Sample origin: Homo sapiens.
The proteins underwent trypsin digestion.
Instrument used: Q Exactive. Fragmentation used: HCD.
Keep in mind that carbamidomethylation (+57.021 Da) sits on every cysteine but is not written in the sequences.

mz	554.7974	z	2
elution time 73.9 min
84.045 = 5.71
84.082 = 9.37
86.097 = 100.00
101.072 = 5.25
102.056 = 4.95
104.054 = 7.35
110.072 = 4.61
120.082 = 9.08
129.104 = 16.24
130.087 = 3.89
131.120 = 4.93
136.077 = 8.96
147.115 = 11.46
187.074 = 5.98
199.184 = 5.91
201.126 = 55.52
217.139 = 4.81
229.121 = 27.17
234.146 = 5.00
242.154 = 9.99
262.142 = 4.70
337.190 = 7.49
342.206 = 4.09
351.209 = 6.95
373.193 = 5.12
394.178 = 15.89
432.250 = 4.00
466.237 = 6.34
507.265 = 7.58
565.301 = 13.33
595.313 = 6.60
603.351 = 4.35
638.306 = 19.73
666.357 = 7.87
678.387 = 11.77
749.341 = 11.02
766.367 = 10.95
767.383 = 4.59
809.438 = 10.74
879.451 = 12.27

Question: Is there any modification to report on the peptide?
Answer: No modification to report.

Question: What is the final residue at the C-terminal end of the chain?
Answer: Lysine (K)

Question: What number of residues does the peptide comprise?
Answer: 10 residues.

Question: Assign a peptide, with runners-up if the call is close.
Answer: EGIMLVDGFK (firm)

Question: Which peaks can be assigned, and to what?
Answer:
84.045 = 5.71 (imm. E-H2O)
84.082 = 9.37 (imm. K-NH3)
86.097 = 100.00 (imm. L/I)
101.072 = 5.25 (n/a)
102.056 = 4.95 (a1)
104.054 = 7.35 (imm. M)
110.072 = 4.61 (n/a)
120.082 = 9.08 (imm. F)
129.104 = 16.24 (y1-H2O)
130.087 = 3.89 (y1-NH3)
131.120 = 4.93 (n/a)
136.077 = 8.96 (n/a)
147.115 = 11.46 (y1)
187.074 = 5.98 (b2)
199.184 = 5.91 (n/a)
201.126 = 55.52 (n/a)
217.139 = 4.81 (n/a)
229.121 = 27.17 (n/a)
234.146 = 5.00 (n/a)
242.154 = 9.99 (n/a)
262.142 = 4.70 (n/a)
337.190 = 7.49 (n/a)
342.206 = 4.09 (n/a)
351.209 = 6.95 (y3)
373.193 = 5.12 (n/a)
394.178 = 15.89 (n/a)
432.250 = 4.00 (n/a)
466.237 = 6.34 (y4)
507.265 = 7.58 (n/a)
565.301 = 13.33 (y5)
595.313 = 6.60 (n/a)
603.351 = 4.35 (n/a)
638.306 = 19.73 (n/a)
666.357 = 7.87 (n/a)
678.387 = 11.77 (y6)
749.341 = 11.02 (n/a)
766.367 = 10.95 (n/a)
767.383 = 4.59 (n/a)
809.438 = 10.74 (y7)
879.451 = 12.27 (n/a)

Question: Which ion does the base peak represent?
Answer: m/z 86.097 is labelled imm. L/I, which refers to the immonium ion of leucine or isoleucine.